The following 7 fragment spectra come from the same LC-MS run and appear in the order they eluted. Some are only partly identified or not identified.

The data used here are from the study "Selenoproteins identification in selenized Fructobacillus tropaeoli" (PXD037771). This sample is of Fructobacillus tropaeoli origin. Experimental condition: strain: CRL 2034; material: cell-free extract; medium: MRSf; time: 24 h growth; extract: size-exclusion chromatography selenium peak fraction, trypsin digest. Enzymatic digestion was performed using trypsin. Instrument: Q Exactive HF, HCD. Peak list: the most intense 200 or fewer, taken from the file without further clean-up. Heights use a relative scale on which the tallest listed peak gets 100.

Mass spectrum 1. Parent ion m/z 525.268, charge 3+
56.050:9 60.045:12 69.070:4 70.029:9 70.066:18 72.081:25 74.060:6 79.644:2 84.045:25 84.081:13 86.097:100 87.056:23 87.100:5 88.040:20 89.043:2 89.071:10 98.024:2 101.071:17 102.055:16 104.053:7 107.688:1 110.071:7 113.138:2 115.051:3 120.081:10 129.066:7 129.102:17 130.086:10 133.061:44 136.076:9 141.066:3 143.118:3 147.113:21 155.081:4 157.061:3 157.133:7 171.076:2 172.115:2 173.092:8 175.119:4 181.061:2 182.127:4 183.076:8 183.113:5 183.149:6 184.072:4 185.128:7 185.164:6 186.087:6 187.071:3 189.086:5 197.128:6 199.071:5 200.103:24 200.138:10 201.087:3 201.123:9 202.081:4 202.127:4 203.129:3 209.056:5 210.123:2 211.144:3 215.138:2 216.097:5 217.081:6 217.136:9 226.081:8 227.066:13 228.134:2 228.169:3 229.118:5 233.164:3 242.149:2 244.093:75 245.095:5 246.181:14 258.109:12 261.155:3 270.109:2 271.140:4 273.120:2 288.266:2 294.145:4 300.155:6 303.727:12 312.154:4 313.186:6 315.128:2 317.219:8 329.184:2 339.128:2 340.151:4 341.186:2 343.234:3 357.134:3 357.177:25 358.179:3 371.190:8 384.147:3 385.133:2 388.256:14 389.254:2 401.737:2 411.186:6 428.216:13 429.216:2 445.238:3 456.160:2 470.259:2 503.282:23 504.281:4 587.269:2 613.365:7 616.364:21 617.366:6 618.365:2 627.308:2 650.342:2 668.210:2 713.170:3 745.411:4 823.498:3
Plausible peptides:
1) DQIAQANSEIDAAVK picked at isotope +1 | 0.99
Modified residues: none; Organism: Fructobacillus tropaeoli
What each peak is: 147.11 y1 +K, 74.06 y1^2, 246.18 y2 +V, 317.22 y3 +A, 388.26 y4 +A, 503.28 y5 +D, 616.36 y6 +I, 745.41 y7 +E, 244.09 b2 +DQ, 357.18 b3 +I, 428.22 b4 +A, 627.31 b6 +QA, 129.10 y1-18, 130.09 y1-17, 228.17 y2-18, 226.08 b2-18, 227.07 b2-17, 340.15 b3-17, 411.19 b4-17, 88.04 a1, 216.10 a2, 329.18 a3, 157.13 int IA-28, 184.07 int NS-18, 185.13 int IA, 186.09 int AN, 187.07 int DA, 189.09 int SE-28, 199.07 int SE-18, 200.10 int AQ, 201.12 int ID-28, 202.08 int NS, 217.08 int SE, 229.12 int ID, 242.15 int QI, 258.11 int DAA, 271.14 int AQA, 273.12 int ANS, 300.16 int IDA, 313.19 int QIA, 371.19 int IDAA, 60.05 immonium S, 72.08 immonium V, 84.05 immonium E-18, 84.08 immonium K-17, 86.10 immonium L/I, 87.06 immonium N, 101.07 immonium Q, 102.06 immonium E, 87.10 immonium L/I M+1, 89.04 a1 M+1, 245.10 b2 M+1, 358.18 b3 M+1, 429.22 b4 M+1, 504.28 y5 M+1, 617.37 y6 M+1, 618.37 y6 M+2

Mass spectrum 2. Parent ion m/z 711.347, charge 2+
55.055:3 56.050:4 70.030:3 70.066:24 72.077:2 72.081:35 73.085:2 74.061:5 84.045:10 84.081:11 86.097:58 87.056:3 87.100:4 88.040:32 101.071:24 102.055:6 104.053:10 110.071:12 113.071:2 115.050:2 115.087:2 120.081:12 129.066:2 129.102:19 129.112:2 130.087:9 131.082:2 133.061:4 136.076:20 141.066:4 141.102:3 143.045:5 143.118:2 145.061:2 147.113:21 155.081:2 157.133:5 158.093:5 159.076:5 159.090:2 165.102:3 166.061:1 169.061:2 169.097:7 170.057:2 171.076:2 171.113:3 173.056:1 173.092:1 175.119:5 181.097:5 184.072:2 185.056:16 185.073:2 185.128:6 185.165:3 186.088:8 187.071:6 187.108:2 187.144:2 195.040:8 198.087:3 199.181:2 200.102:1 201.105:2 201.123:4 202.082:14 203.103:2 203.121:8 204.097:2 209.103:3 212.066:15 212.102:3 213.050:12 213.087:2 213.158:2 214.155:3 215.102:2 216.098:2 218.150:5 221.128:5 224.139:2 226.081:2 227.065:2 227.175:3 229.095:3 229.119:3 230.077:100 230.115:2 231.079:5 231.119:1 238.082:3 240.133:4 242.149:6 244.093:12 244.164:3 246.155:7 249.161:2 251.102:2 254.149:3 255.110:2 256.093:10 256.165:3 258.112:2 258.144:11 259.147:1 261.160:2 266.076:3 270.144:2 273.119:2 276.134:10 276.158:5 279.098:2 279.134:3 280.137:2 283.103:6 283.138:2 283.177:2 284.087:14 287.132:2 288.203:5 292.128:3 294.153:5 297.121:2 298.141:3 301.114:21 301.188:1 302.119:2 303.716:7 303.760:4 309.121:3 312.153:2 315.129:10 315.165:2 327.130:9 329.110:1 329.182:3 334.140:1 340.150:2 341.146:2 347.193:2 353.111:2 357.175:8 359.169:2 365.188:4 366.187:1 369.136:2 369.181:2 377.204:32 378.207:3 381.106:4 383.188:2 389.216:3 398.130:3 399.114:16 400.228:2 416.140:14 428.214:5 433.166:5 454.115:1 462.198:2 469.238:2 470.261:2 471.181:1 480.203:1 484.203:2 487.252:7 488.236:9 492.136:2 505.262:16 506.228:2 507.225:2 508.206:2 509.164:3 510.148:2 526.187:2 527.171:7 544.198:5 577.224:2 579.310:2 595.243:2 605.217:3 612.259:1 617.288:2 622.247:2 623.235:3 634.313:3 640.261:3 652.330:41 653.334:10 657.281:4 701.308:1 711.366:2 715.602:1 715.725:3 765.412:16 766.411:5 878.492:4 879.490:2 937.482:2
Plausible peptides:
1) NN(deam)ADQLIFQTEK | 0.75
2) N(deam)NADQLIFQTEK | 0.25
Organism: Fructobacillus tropaeoli
What each peak is (best match): 147.11 y1 +K, 276.16 y2 +E, 377.20 y3 +T, 505.26 y4 +Q, 652.33 y5 +F, 765.41 y6 +I, 878.49 y7 +L, 230.08 b2 +NN(deam), 301.11 b3 +A, 416.14 b4 +D, 544.20 b5 +Q, 657.28 b6 +L, 129.10 y1-18, 130.09 y1-17, 258.14 y2-18, 487.25 y4-18, 488.24 y4-17, 634.31 y5-18, 212.07 b2-18, 213.05 b2-17, 283.10 b3-18, 284.09 b3-17, 398.13 b4-18, 399.11 b4-17, 526.19 b5-18, 527.17 b5-17, 640.26 b6-17, 87.06 a1, 202.08 a2, 273.12 a3, 159.08 int N(deam)A-28, 187.07 int N(deam)A, 199.18 int LI-28, 212.10 int QT-18, 214.16 int QL-28, 216.10 int DQ-28, 227.18 int LI, 230.12 int QT, 242.15 int QL, 244.09 int DQ, 261.16 int IF, 276.13 int FQ, 315.13 int ADQ, 357.18 int DQL, 389.22 int IFQ, 428.21 int ADQL, 470.26 int DQLI, 74.06 immonium T, 84.05 immonium E-18, 84.08 immonium K-17, 86.10 immonium L/I, 88.04 immonium D, 101.07 immonium Q, 102.06 immonium E, 120.08 immonium F, 87.10 immonium L/I M+1, 231.08 b2 M+1, 259.15 y2-18 M+1, 302.12 b3 M+1, 378.21 y3 M+1, 653.33 y5 M+1, 766.41 y6 M+1, 879.49 y7 M+1

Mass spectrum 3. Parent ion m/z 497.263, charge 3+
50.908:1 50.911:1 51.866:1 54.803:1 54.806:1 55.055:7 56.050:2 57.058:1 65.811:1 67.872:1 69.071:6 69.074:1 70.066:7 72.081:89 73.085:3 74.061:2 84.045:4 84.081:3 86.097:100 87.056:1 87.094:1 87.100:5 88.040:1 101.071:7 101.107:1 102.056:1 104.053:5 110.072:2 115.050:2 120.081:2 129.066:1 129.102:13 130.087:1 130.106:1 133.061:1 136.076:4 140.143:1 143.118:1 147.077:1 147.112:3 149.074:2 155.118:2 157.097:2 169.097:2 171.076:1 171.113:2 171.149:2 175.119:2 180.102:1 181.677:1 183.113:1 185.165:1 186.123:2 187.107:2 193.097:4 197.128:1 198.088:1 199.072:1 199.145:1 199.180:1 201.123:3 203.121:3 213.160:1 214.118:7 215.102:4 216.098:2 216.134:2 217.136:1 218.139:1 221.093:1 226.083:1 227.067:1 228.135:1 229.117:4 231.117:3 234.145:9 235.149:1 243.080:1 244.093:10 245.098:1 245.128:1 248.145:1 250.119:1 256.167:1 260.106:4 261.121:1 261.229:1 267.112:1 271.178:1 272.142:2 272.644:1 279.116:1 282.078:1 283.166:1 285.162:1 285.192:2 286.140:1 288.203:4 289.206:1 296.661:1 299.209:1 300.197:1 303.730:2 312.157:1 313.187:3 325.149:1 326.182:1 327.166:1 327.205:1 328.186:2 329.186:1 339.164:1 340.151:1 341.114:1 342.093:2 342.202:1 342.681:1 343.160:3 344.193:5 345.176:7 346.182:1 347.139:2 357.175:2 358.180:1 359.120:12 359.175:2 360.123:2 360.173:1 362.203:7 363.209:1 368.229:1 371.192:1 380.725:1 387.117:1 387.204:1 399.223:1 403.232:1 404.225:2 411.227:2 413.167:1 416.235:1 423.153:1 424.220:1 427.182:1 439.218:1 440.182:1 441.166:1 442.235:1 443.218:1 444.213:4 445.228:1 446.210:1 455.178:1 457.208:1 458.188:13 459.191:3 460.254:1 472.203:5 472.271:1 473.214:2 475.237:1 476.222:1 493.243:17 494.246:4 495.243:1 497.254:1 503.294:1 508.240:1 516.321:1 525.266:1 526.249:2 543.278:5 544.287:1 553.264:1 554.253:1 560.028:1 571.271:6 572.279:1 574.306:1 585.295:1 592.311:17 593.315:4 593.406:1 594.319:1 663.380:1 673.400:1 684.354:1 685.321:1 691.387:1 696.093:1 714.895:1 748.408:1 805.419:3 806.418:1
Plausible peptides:
1) VDQDIIGGVVMQSK picked at isotope +1 | 0.99
Modified residues: none; Organism: Fructobacillus tropaeoli
What each peak is: 147.11 y1 +K, 74.06 y1^2, 234.15 y2 +S, 362.20 y3 +Q, 493.24 y4 +M, 592.31 y5 +V, 296.66 y5^2, 748.41 y7 +GV, 805.42 y8 +G, 215.10 b2 +VD, 343.16 b3 +Q, 458.19 b4 +D, 571.27 b5 +I, 684.35 b6 +I, 129.10 y1-18, 130.09 y1-17, 216.13 y2-18, 344.19 y3-18, 345.18 y3-17, 475.24 y4-18, 476.22 y4-17, 574.31 y5-18, 325.15 b3-18, 440.18 b4-18, 553.26 b5-18, 187.11 a2, 543.28 a5, 87.06 int GG-28, 115.05 int GG, 143.12 int IG-28, 157.10 int GV, 171.11 int IG, 171.15 int VV-28, 198.09 int QS-18, 199.15 int VV, 201.12 int DI-28, 203.12 int VM-28, 214.12 int GGV, 216.10 int QS, 228.14 int IGG, 229.12 int DI, 231.12 int VM, 244.09 int DQ, 256.17 int GVV, 260.11 int MQ, 313.19 int GGVV, 327.21 int IGGV, 342.20 int DII, 347.14 int MQS, 357.18 int QDI, 359.12 int DQD, 359.18 int VMQ, 387.20 int GVVM, 399.22 int DIIG, 472.20 int DQDI, 72.08 immonium V, 84.05 immonium Q-17, 84.08 immonium K-17, 86.10 immonium L/I, 88.04 immonium D, 101.07 immonium Q, 101.11 immonium K, 104.05 immonium M, 73.09 immonium V M+1, 87.10 immonium L/I M+1, 130.11 y1-18 M+1, 235.15 y2 M+1, 245.10 int DQ M+1, 346.18 y3-17 M+1, 358.18 int QDI M+1, 360.12 int DQD M+1, 363.21 y3 M+1, 459.19 b4 M+1, 494.25 y4 M+1, 572.28 b5 M+1, 593.32 y5 M+1, 594.32 y5 M+2, 806.42 y8 M+1

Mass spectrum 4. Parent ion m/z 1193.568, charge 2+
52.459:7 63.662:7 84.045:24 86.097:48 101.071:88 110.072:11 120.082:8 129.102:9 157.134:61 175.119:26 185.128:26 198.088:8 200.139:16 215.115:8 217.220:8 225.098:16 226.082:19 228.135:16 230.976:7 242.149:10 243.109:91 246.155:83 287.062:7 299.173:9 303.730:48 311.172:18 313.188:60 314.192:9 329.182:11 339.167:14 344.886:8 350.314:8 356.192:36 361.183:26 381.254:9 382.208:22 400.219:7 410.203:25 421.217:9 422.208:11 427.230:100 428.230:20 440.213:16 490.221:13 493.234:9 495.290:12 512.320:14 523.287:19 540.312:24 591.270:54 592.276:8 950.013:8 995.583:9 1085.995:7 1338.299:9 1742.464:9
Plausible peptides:
1) AIQNITSFDNTM(ox)IDTITEDAR picked at isotope +1 | 0.90
Modified residues: oxidation on M12; Organism: Fructobacillus tropaeoli
What each peak is: 175.12 y1 +R, 246.16 y2 +A, 361.18 y3 +D, 490.22 y4 +E, 591.27 y5 +T, 185.13 b2 +AI, 313.19 b3 +Q, 427.23 b4 +N, 540.31 b5 +I, 410.20 b4-17, 523.29 b5-17, 157.13 a2, 512.32 a5, 200.14 int NI-28, 215.12 int QN-28, 228.14 int NI, 242.15 int IQ, 243.11 int QN, 311.17 int NIT-18, 329.18 int NIT, 356.19 int IQN, 84.05 immonium E-18, 86.10 immonium L/I, 101.07 immonium Q, 120.08 immonium F, 314.19 b3 M+1, 428.23 b4 M+1, 592.28 y5 M+1

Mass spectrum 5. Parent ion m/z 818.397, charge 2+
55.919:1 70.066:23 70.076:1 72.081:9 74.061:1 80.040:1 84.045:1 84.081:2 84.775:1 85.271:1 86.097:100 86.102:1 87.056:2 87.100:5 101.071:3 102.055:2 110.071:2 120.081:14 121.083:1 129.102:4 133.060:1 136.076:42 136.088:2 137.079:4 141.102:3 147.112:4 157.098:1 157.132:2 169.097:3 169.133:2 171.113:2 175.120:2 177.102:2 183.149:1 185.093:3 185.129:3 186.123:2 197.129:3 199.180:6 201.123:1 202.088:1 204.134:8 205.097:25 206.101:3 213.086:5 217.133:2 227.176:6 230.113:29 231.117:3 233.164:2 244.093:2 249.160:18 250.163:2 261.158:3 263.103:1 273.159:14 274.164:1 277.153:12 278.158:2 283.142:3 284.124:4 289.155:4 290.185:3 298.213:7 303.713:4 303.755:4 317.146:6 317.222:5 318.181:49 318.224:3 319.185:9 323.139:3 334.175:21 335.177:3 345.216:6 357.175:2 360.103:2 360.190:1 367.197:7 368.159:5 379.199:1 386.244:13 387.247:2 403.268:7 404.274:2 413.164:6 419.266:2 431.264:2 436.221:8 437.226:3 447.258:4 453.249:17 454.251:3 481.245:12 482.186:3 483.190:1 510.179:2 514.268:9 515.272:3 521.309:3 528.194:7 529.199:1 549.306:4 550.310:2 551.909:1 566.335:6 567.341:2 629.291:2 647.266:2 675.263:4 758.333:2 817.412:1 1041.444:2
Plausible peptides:
1) FGLYLPADEDFYGK picked at isotope +1 | 0.90
Modified residues: none; Organism: Fructobacillus tropaeoli
What each peak is: 147.11 y1 +K, 204.13 y2 +G, 367.20 y3 +Y, 514.27 y4 +F, 629.29 y5 +D, 758.33 y6 +E, 1041.44 y9 +PAD, 205.10 b2 +FG, 318.18 b3 +L, 481.25 b4 +Y, 129.10 y1-18, 186.12 y2-18, 177.10 a2, 290.19 a3, 453.25 a4, 141.10 int PA-28, 169.10 int PA, 171.11 int GL, 249.16 int LY-28, 263.10 int DF, 277.15 int LY, 284.12 int PAD, 334.18 int GLY, 360.10 int DED, 368.16 int FYG, 413.16 int PADE, 447.26 int GLYL, 483.19 int DFYG, 528.19 int PADED, 675.26 int PADEDF, 70.07 immonium P, 84.05 immonium E-18, 84.08 immonium K-17, 86.10 immonium L/I, 102.06 immonium E, 120.08 immonium F, 136.08 immonium Y, 87.10 immonium L/I M+1, 121.08 immonium F M+1, 137.08 immonium Y M+1, 206.10 b2 M+1, 250.16 int LY-28 M+1, 278.16 int LY M+1, 319.19 b3 M+1, 335.18 int GLY M+1, 454.25 a4 M+1, 515.27 y4 M+1, 529.20 int PADED M+1

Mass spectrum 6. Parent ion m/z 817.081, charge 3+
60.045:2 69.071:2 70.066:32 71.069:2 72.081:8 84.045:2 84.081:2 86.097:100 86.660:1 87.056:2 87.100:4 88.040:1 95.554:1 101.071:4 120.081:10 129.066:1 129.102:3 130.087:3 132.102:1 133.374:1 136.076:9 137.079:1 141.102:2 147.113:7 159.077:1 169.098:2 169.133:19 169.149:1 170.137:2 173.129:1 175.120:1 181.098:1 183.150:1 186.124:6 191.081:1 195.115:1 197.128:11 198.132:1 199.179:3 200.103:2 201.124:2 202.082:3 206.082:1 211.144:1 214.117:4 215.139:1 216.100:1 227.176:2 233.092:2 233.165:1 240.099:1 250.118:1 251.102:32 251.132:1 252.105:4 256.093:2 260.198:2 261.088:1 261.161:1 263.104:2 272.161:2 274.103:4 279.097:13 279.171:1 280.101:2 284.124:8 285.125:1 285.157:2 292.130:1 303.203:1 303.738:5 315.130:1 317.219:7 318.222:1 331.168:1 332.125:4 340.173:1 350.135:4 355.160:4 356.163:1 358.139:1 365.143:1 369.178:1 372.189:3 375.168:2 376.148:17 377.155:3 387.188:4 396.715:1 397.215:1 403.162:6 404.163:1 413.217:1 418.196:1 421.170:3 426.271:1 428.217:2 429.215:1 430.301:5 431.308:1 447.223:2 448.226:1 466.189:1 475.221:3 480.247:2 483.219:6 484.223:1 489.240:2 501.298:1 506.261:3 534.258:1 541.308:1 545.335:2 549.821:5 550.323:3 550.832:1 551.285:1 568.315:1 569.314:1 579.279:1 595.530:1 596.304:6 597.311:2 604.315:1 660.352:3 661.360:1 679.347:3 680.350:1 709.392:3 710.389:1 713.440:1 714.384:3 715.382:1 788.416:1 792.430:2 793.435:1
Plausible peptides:
1) DYPVPADAQLLISNYQDDLGLK picked at isotope +1 | 0.85
Modified residues: none
What each peak is: 147.11 y1 +K, 260.20 y2 +L, 317.22 y3 +G, 430.30 y4 +L, 545.34 y5 +D, 660.35 y6 +D, 788.42 y7 +Q, 279.10 b2 +DY, 376.15 b3 +P, 475.22 b4 +V, 129.10 y1-18, 130.09 y1-17, 261.09 b2-18, 358.14 b3-18, 88.04 a1, 251.10 a2, 447.22 a4, 141.10 int PA-28, 169.10 int PA, 169.13 int PV-28, 173.13 int IS-28, 197.13 int PV, 199.18 int LL-28, 200.10 int AQ, 201.12 int IS, 202.08 int SN, 227.18 int LL, 284.12 int PAD, 292.13 int YQ, 315.13 int DAQ, 355.16 int PADA, 365.14 int SNY, 426.27 int AQLL, 428.22 int DAQL, 480.25 int PVPAD, 483.22 int PADAQ, 551.29 int PVPADA, 596.30 int PADAQL, 60.05 immonium S, 70.07 immonium P, 72.08 immonium V, 84.05 immonium Q-17, 84.08 immonium K-17, 86.10 immonium L/I, 87.06 immonium N, 101.07 immonium Q, 136.08 immonium Y, 71.07 immonium P M+1, 87.10 immonium L/I M+1, 137.08 immonium Y M+1, 170.14 int PV-28 M+1, 198.13 int PV M+1, 252.11 a2 M+1, 280.10 b2 M+1, 285.13 int PAD M+1, 318.22 y3 M+1, 356.16 int PADA M+1, 377.16 b3 M+1, 431.31 y4 M+1, 448.23 a4 M+1, 484.22 int PADAQ M+1, 597.31 int PADAQL M+1, 661.36 y6 M+1

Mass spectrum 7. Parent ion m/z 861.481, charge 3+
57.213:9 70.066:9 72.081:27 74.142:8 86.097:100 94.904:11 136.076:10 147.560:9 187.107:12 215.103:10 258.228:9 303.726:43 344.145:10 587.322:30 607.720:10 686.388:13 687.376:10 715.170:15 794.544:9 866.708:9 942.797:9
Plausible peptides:
1) DVEASLTEGLNSVAGILLIVGGGGALR picked at isotope +1 | 0.60
What each peak is: 587.32 y7, 686.39 y8 +V, 215.10 b2 +DV, 344.15 b3 +E, 187.11 a2, 72.08 immonium V, 86.10 immonium L/I